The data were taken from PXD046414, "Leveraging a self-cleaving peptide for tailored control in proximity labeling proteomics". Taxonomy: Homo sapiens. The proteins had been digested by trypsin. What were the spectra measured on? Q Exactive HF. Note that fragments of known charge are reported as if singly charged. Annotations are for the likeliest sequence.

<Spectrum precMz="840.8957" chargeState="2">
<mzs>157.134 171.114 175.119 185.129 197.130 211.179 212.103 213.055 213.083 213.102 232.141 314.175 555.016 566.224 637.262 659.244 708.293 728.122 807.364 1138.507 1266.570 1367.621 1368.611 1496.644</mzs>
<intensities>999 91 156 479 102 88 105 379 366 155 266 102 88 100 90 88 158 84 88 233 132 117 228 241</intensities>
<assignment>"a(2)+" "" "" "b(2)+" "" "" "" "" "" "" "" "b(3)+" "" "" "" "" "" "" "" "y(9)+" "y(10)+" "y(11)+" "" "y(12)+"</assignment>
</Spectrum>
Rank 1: ALETQMEEMKTQLE
Confidence in the match: 0.85
PTMs: none; Calculated monoisotopic mass: 1679.7746 Da; Species: Homo sapiens; Termini: one end was not made by the enzyme; Order not shown by the fragments: A1-L2, M6-E14